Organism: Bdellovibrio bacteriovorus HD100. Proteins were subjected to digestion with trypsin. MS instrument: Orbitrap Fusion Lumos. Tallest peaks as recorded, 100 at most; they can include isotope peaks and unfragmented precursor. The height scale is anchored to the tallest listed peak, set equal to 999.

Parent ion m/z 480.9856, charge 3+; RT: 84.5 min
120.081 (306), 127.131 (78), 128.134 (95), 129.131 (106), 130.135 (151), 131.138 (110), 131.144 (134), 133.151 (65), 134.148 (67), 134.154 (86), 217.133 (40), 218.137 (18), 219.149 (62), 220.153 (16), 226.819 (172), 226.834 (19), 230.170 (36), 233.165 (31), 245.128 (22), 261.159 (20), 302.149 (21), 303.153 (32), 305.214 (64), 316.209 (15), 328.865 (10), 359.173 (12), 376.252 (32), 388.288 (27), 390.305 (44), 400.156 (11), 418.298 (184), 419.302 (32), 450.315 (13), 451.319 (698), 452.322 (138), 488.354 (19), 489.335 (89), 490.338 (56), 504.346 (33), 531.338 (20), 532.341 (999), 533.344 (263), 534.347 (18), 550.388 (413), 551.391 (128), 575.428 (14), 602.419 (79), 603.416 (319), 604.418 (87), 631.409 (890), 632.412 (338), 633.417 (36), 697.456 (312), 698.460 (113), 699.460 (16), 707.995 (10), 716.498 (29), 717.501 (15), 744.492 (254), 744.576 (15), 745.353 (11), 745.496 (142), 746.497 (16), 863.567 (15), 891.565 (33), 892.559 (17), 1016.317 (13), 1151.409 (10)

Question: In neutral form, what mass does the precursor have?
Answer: That works out to 1439.935 Da: (m/z − 1.00728) × 3.

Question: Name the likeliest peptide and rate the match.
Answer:
1. (tmtpro)-INVLFVK(tmtpro) (98%)

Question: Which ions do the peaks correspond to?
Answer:
* 120.081 = imm F
* 127.131 = reporter
* 128.134 = reporter
* 129.131 = reporter
* 130.135 = reporter
* 131.138 = reporter
* 131.144 = reporter
* 133.151 = reporter
* 134.148 = reporter
* 134.154 = reporter
* 233.165 = LF-CO internal
* 261.159 = LF internal
* 305.214 = tag ion
* 390.305 = a1
* 418.298 = b1
* 419.302 = b1 13C
* 451.319 = y1
* 452.322 = y1 13C
* 504.346 = a2
* 532.341 = b2
* 533.344 = b2 13C
* 534.347 = b2 13C2
* 550.388 = y2
* 551.391 = y2 13C
* 603.416 = a3
* 604.418 = a3 13C
* 631.409 = b3
* 632.412 = b3 13C
* 633.417 = b3 13C2
* 697.456 = y3
* 698.460 = y3 13C
* 699.460 = y3 13C2
* 716.498 = a4
* 717.501 = a4 13C
* 744.492 = b4
* 745.496 = b4 13C
* 746.497 = b4 13C2
* 863.567 = a5
* 891.565 = b5

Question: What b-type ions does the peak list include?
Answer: b1, b2, b3, b4 and b5.

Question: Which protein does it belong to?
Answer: Uncharacterized protein (Bd2456, Q6MKE2), residues 193 to 199.